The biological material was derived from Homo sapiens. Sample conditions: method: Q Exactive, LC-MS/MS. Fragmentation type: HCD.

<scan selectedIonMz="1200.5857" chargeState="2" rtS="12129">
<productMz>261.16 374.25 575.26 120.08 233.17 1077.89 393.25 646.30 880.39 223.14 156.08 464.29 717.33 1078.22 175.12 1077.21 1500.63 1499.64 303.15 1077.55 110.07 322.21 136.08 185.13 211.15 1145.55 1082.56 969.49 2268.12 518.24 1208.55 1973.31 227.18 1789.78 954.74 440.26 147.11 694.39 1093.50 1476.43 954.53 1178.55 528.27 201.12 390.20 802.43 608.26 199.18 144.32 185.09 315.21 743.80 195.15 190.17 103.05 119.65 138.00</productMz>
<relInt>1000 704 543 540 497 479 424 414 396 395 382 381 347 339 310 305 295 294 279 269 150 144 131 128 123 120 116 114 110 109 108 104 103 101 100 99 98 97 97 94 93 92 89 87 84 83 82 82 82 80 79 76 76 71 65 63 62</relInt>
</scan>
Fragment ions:
* 156.08 = y1 +H
* 303.15 = y2 +F
* 518.24 = y4 +SQ
* 575.26 = y5 +G
* 646.30 = y6 +A
* 717.33 = y7 +A
* 880.39 = y8 +Y
* 1093.50 = y10 +NV
* 1208.55 = y11 +D
* 1499.64 = y13 +YQ
* 261.16 = b2 +LF
* 374.25 = b3 +L
* 802.43 = b7
* 233.17 = a2
* 185.13 = int(LA)
* 199.18 = int(LL-CO)
* 227.18 = int(LL)
* 110.07 = immonium H
* 120.08 = immonium F
* 136.08 = immonium Y
* 1500.63 = y13 M+1
Possible identities:
1. LFLLADEVYQDNVYAAGSQFH | 0.99
Theoretical neutral mass: 2399.1434 Da | Organism: Homo sapiens